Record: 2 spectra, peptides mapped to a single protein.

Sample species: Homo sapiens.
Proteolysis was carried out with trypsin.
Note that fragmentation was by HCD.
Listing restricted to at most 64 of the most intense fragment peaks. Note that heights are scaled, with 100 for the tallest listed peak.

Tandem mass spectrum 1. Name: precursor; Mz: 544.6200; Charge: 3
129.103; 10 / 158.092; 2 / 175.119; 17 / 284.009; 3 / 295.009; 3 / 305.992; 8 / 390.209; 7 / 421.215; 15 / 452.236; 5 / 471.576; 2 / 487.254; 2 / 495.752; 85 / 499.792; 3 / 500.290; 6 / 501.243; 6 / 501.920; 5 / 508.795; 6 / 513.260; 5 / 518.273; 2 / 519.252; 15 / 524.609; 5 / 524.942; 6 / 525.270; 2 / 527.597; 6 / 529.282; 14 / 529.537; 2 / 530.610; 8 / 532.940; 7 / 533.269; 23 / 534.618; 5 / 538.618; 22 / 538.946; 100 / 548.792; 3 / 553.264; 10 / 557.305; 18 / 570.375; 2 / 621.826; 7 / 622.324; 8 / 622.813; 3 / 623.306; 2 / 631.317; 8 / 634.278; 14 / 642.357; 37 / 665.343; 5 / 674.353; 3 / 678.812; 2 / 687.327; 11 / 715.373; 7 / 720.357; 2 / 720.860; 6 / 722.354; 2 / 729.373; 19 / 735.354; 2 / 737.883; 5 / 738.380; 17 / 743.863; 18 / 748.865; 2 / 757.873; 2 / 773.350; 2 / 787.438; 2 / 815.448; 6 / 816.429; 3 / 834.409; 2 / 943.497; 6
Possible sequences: {"KLERDSLRDESQR": "near certain, 99%"}
Annotated peaks:
158.09,y1-NH3+
175.12,y1+
390.21,y3+
421.22,y10+++
452.24,y7++
495.75,y8++
499.79,b8++
501.24,y4-H2O+
501.92,y12+++
519.25,y4+
538.62,parent-H2O+++
538.95,parent-NH3+++
548.79,b9-NH3++
553.26,y9++
557.31,b9++
621.83,b10++
622.32,b10++ iso1
631.32,y10++
634.28,y5+
642.36,b5+
665.34,b11++
687.33,y11-NH3++
720.86,b12-NH3++
729.37,b12++
743.86,y12-NH3++
773.35,y6-NH3+
816.43,parent++

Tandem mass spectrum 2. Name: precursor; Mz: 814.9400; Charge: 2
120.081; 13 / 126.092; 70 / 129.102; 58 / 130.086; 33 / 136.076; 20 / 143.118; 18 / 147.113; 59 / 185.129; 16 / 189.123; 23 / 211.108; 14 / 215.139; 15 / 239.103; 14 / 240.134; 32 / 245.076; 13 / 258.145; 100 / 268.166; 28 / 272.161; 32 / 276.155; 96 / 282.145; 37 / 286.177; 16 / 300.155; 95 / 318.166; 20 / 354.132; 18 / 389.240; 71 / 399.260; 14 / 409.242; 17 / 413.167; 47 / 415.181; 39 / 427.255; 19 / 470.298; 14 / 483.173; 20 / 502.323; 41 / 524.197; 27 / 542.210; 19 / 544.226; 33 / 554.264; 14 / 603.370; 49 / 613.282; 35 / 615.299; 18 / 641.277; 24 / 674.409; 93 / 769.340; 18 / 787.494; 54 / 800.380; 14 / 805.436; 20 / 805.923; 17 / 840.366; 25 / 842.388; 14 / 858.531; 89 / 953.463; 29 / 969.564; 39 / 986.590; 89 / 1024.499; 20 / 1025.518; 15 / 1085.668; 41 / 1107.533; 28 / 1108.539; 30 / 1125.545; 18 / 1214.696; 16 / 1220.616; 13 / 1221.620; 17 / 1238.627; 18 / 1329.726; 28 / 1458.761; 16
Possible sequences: {"[Acetyl]-KEDEVQAIATLIEK": "near certain, 99%"}
Annotated peaks:
129.10,y1-H2O+
130.09,y1-NH3+
143.12,a1+
147.11,y1+
185.13,internal AI
215.14,internal TL
245.08,internal ED
258.15,y2-H2O+
268.17,internal IAT-H2O
272.16,a2+
276.16,y2+
282.15,b2-H2O+
286.18,internal IAT
300.16,b2+
389.24,y3+
399.26,internal IATL
415.18,b3+
502.32,y4+
544.23,b4+
603.37,y5+
674.41,y6+
787.49,y7+
842.39,b7+
858.53,y8+
969.56,y9-NH3+
986.59,y9+
1214.70,y11+
1329.73,y12+
1458.76,y13+

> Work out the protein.
Coiled-coil domain-containing protein 43 (CCDC43, Q96MW1).

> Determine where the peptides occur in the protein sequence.
KEDEVQAIATLIEK (96-109), KLERDSLRDESQR (178-190).

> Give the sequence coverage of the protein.
That is 27 of 224 residues, so 12%.